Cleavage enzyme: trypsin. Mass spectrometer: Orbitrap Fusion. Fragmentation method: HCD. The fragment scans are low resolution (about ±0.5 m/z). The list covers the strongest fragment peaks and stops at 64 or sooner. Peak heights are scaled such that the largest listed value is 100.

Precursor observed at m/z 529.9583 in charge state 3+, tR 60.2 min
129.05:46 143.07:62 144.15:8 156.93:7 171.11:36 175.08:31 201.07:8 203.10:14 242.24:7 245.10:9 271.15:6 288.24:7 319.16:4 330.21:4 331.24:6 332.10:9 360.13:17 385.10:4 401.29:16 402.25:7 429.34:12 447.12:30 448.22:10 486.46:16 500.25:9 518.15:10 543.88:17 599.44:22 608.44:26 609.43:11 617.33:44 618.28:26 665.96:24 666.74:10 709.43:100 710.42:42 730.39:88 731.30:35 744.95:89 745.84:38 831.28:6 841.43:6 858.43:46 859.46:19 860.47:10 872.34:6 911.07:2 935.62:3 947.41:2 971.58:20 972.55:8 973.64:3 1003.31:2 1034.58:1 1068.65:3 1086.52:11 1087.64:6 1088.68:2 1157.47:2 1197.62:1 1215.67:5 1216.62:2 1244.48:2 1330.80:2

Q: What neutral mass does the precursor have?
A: 1586.853 Da, found by subtracting 1.00728 from the m/z and multiplying the difference by 3.

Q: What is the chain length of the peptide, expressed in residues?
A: Number of residues: 14.

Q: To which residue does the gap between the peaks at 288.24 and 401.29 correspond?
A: Gap 113.05: leucine or isoleucine (L/I), residue mass 113.08.

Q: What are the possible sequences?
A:
1. VASDEDLKLSELLR: very high, 99%

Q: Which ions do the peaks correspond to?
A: {"175.08": "y1", "288.24": "y2", "401.29": "y3", "201.07": "y3++", "617.33": "y5", "1086.52": "y9", "543.88": "y9++", "1215.67": "y10", "608.44": "y10++", "1330.80": "y11", "665.96": "y11++", "709.43": "y12++", "744.95": "y13++", "171.11": "b2", "858.43": "b8", "271.15": "y2-NH3", "1068.65": "y9-H2O", "143.07": "a2", "486.46": "y8++ or b9++", "599.44": "y10-H2O++ or y5-H2O", "730.39": "y6 or b7", "971.58": "y8 or b9", "859.46": "b8 M+1", "1087.64": "y9 M+1", "1216.62": "y10 M+1"}

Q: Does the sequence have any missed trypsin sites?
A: It contains 1, located after K8.

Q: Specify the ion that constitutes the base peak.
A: Ion y12++ is the peak at m/z 709.43: the last 12 residues (SDEDLKLSELLR), charge 2+.

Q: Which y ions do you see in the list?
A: y1, y2, y3, y5, y9, y10, y11, y12 and y13.

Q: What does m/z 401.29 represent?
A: The signal at m/z 401.29 corresponds to y3, namely the last 3 residues (LLR), charge 1+.